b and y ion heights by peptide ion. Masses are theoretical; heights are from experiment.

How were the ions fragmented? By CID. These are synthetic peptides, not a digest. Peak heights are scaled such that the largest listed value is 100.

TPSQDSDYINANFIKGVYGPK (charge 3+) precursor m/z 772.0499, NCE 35
244.166 1 y2+
282.163 1 y5++
286.140 1 b3+
301.187 4 y3+
310.674 1 y6++
374.721 1 y7++
414.198 3 b4+
431.263 2 y8++
464.250 7 y4+
504.797 4 y9++
529.225 9 b5+
561.819 9 y10++
563.319 2 y5+
597.338 11 y11++
616.257 2 b6+
620.340 28 y6+
654.359 23 y12++
710.901 13 y13++
731.284 10 b7+
748.435 18 y7+
792.433 33 y14++
847.905 1 b15++
849.946 18 y15++
861.519 15 y8+
876.415 6 b16++
893.462 58 y16++
894.348 24 b8+
925.950 1 b17++
950.976 100 y17++
1007.432 14 b9+
1007.481 14 b18++
1008.588 14 y9+
1015.005 28 y18++
1035.992 1 b19++
1084.518 1 b20++
1107.047 3 y20++
1121.475 4 b10+
1122.631 9 y10+
1192.512 2 b11+
1193.668 4 y11+
1306.555 2 b12+
1307.711 6 y12+
1420.795 1 y13+
1453.623 1 b13+
1566.707 1 b14+
1583.858 1 y14+
1698.885 1 y15+
1785.917 1 y16+
1850.892 1 b17+
1900.944 1 y17+

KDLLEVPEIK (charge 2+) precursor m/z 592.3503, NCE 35
244.129 12 b2+
260.197 46 y2+
293.184 1 y5++
349.708 1 b6++
357.213 10 b3+
389.239 2 y3+
398.234 1 b7++
414.247 1 y7++
462.755 1 b8++
470.297 12 b4+
486.292 50 y4+
519.297 1 b9++
585.361 31 y5+
599.340 5 b5+
698.408 35 b6+
714.403 41 y6+
795.461 2 b7+
827.487 31 y7+
924.504 100 b8+
940.571 32 y8+
1037.588 23 b9+
1055.598 59 y9+

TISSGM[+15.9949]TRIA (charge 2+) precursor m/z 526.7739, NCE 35
203.139 3 y2+
215.139 20 b2+
302.171 6 b3+
304.165 1 y5++
332.676 2 y6++
359.240 6 y3+
376.192 2 y7++
389.203 2 b4+
419.708 100 y8++
425.708 10 b8++
446.225 5 b5+
460.288 9 y4+
476.250 4 y9++
482.250 51 b9++
593.260 2 b6+
607.323 3 y5+
664.345 7 y6+
694.308 2 b7+
751.377 11 y7+
838.409 88 y8+
850.409 17 b8+
951.493 1 y9+